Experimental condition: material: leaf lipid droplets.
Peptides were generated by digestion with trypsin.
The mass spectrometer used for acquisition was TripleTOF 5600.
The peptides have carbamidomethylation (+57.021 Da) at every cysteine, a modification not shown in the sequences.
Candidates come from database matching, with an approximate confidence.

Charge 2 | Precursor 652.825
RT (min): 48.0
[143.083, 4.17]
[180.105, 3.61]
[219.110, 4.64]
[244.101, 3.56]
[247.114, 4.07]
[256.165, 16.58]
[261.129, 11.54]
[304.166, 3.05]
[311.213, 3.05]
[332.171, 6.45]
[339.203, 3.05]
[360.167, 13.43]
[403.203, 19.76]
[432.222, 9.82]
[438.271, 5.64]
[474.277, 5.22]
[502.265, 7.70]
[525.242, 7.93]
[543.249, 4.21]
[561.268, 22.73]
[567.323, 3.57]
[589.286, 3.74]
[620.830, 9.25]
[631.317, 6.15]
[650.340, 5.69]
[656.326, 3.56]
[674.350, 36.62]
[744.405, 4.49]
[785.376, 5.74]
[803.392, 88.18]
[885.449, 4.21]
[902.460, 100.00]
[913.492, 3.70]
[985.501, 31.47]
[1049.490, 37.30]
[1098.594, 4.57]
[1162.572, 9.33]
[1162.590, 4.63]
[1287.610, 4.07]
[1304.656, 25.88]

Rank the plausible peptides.
AALM[Oxidation]VELEQER
Est. probability: 0.99
Alternatives: none

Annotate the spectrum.
902.460 [y7+], 803.392 [y6+], 1049.490 [y8+], 674.350 [y5+], 985.501 [y8-CH4SO+], 1304.656 [p+], 561.268 [y4+], 403.203 [b4+], 256.165 [b3+], 261.129 [internal-LM[Oxidation]], 432.222 [y3+], 1162.572 [y9+], 620.830 [p-CH4SO++], 525.242 [y8++], 502.265 [b5+], 631.317 [b6+], 785.376 [y6-H2O+], 438.271 [b5-CH4SO+], 474.277 [a5+], 744.405 [b7+], 543.249 [y4-H2O+], 885.449 [y7-NH3+], 143.083 [b2+], 247.114 [internal-M[Oxidation]V], 656.326 [y5-H2O+], 304.166 [y2+], 339.203 [b4-CH4SO+]

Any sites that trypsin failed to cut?
None were missed.

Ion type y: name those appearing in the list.
y2, y3, y4, y5, y6, y7, y8 and y9.